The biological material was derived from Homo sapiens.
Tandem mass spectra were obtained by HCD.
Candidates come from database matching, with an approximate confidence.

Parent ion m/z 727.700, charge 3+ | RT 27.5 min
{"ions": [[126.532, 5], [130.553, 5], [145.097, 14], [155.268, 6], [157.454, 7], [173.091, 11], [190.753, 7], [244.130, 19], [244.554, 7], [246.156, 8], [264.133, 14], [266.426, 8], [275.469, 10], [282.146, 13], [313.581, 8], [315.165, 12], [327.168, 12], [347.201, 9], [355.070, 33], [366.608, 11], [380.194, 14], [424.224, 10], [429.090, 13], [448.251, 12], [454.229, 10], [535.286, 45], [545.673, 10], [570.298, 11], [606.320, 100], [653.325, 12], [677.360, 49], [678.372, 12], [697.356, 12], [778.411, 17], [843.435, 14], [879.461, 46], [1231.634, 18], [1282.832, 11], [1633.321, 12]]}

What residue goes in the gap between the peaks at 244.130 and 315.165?
The residue mass of alanine (A) is 71.037, which matches the gap of 71.035.

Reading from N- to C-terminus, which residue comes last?
Arginine [R].

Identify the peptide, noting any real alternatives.
TAAATTATTAAPTTATTAASTTAR 99%

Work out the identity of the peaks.
- y2, 246.156
- y3, 347.201
- y4, 448.251
- y5, 535.286
- y6, 606.320
- y7, 677.360
- y8, 778.411
- y9, 879.461
- b2, 173.091
- b3, 244.130
- b4, 315.165
- b14, 1231.634
- b7-H2O, 570.298
- b10-H2O, 843.435
- a2, 145.097

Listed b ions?
b2, b3, b4 and b14.

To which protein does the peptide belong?
Mucin-like protein 1 (MUCL1, Q96DR8), residues 47 to 70.